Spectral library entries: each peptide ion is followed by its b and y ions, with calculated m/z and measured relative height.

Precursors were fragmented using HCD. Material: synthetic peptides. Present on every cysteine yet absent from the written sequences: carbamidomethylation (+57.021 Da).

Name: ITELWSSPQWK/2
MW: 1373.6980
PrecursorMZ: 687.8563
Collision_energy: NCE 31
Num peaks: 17
147.113 110 y1
215.139 380 b2
333.192 230 y2
344.182 549 b3
457.266 110 b4
459.727 20 y7^2
461.251 30 y3
558.303 669 y4
631.314 20 y10^2
643.345 60 b5
645.336 360 y5
730.377 20 b6
732.367 849 y6
918.447 999 y7
1031.531 350 y8
1160.573 310 y9
1261.621 150 y10

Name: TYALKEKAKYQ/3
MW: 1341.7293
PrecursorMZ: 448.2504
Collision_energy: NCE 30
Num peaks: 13
147.076 400 y1
265.118 130 b2
310.140 130 y2
336.155 30 b3
438.235 30 y3
447.756 360 y7^2
504.298 200 y8^2
509.272 80 y4
539.816 999 y9^2
598.837 80 b10^2
621.348 370 y10^2
766.409 130 y6
894.504 80 y7

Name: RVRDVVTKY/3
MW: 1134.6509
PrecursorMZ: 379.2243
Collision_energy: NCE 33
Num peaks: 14
182.081 799 y1
206.643 60 b3^2
256.177 20 b2
264.156 999 b4^2
310.176 130 y2
313.690 270 b5^2
363.224 440 b6^2
411.224 30 y3
412.278 30 b3
413.748 400 b7^2
477.796 939 b8^2
527.305 70 b4
626.373 40 b5
725.442 50 b6

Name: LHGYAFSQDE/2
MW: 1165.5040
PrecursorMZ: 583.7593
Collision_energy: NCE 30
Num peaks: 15
148.060 519 y1
251.150 280 b2
263.087 999 y2
308.172 130 b3
345.174 70 b6^2
388.690 100 b7^2
391.146 110 y3
471.235 190 b4
478.178 100 y4
510.233 50 b9^2
542.272 519 b5
689.341 879 b6
776.373 280 b7
904.431 270 b8
1019.458 200 b9

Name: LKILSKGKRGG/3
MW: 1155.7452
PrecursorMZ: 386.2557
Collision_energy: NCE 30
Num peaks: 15
237.643 50 y5^2
242.186 100 b2
289.162 20 y3
301.690 80 y6^2
345.206 320 y7^2
355.270 60 b3
401.748 519 y8^2
417.257 40 y4
458.290 999 y9^2
474.278 360 y5
522.338 609 y10^2
602.373 120 y6
689.405 500 y7
802.489 200 y8
915.573 40 y9

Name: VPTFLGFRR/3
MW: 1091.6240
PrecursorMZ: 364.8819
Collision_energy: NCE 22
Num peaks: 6
175.119 10 y1
197.128 20 b2
324.701 10 y5^2
398.235 80 y6^2
448.759 380 y7^2
497.285 999 y8^2

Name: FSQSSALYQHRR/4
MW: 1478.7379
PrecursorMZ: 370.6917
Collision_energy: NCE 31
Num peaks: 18
175.119 619 y1
234.643 60 y3^2
235.108 80 b2
291.500 20 y6^3
298.672 100 y4^2
331.220 10 y2
363.166 70 b3
380.204 999 y5^2
436.746 969 y6^2
450.198 50 b4
468.279 50 y3
472.265 749 y7^2
515.781 160 y8^2
559.297 180 y9^2
596.338 30 y4
608.267 10 b6
623.326 10 y10^2
759.401 20 y5

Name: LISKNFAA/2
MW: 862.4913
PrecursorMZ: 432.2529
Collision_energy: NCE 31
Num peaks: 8
161.092 120 y2
227.175 330 b2
422.203 90 y4
550.298 130 y5
556.345 70 b5
637.330 999 y6
703.414 150 b6
750.414 170 y7

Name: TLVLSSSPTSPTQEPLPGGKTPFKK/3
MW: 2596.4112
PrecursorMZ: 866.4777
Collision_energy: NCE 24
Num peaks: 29
147.113 10 y1
215.139 659 b2
314.207 629 b3
427.292 150 b4
480.287 100 y9^2
514.324 80 b5
519.329 40 y4
585.356 40 y11^2
601.356 20 b6
620.377 10 y5
649.877 10 y12^2
688.388 40 b7
713.906 10 y13^2
764.430 310 y14^2
812.956 110 y15^2
856.473 60 y16^2
906.996 50 y17^2
955.523 889 y18^2
959.567 80 y9
973.520 90 b10
999.039 350 y19^2
1042.555 539 y20^2
1072.651 10 y10
1086.071 999 y21^2
1142.613 739 y22^2
1169.704 60 y11
1192.147 310 y23^2
1298.747 10 y12
1624.906 10 y15

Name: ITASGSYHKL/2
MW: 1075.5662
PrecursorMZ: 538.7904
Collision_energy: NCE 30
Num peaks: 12
132.102 330 y1
215.139 509 b2
260.197 180 y2
352.690 80 y6^2
396.206 120 y7^2
397.256 120 y3
431.725 380 y8^2
473.243 120 b9^2
482.248 480 y9^2
704.373 250 y6
791.405 549 y7
862.442 999 y8

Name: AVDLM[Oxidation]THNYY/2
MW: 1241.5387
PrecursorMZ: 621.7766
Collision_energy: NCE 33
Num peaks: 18
171.113 999 b2
182.081 589 y1
286.140 869 b3
345.145 130 y2
399.224 70 b4
459.187 60 y3
531.240 30 b9^2
546.259 30 b5
586.258 180 y9^2
596.246 519 y4
647.307 30 b6
697.294 350 y5
784.366 60 b7
844.329 380 y6
898.409 190 b8
957.413 250 y7
1061.472 90 b9
1072.440 899 y8

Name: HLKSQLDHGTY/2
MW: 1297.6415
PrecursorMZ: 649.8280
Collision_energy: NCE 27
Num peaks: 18
182.081 80 y1
251.150 999 b2
379.245 80 b3
477.209 290 y4
480.257 390 b8^2
508.767 340 b9^2
524.757 40 y9^2
559.291 619 b10^2
581.299 130 y10^2
592.236 80 y5
594.336 60 b5
705.320 50 y6
707.420 70 b6
822.447 310 b7
920.411 330 y8
959.506 70 b8
1048.506 949 y9
1161.590 190 y10